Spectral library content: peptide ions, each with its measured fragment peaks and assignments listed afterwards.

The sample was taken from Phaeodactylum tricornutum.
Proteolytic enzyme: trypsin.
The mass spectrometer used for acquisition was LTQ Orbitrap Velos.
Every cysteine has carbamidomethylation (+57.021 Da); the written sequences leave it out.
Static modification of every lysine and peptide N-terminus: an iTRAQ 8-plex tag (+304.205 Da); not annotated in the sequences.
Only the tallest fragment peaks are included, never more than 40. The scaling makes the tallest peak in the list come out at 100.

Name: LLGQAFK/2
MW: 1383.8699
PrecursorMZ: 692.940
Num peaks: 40
139.087 11
143.102 11
145.108 13
149.117 16
161.111 11
201.184 13
219.194 52
221.194 22
223.201 26
257.095 19
305.210 46 tag ion
334.176 14
376.244 13
418.293 80 b1
451.318 51 y1
474.273 20
475.319 14
531.377 41 b2
546.352 100
565.362 15
579.372 33
642.314 18
656.041 11
656.365 84
656.700 65
657.035 17
664.417 13
665.426 88
669.428 11 y3
674.450 12
675.441 28
683.956 11
684.917 11
716.452 14 b4
854.499 50 y5
885.456 12
899.510 11
967.589 51 y6
1080.672 86
1166.688 31
Reliability: strong, 90%

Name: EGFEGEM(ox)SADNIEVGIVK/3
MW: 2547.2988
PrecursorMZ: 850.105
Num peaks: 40
201.184 7
219.194 14
221.194 6
223.201 8
230.077 8 internal-DN
243.134 6 internal-IE
274.104 6 internal-SAD
305.209 11 tag ion
434.252 29 b1
451.315 61 y1
491.270 6 b2
502.306 6
550.384 68 y2
550.743 13
585.256 18
620.777 15
638.344 19 b3
663.468 18 y3
687.295 6
719.489 6
720.489 100 y4
741.431 36
767.385 37 b4
768.856 8
791.848 6
800.857 54
805.432 23
806.422 12
819.557 47 y5
824.403 12 b5
856.862 8
930.581 7 y6-18
948.600 47 y6
953.447 39 b6
1061.679 6 y7
1100.483 26 b7
1187.514 15 b8
1258.551 15 b9
1373.582 21 b10
1487.612 25 b11
Reliability: very strong, 99%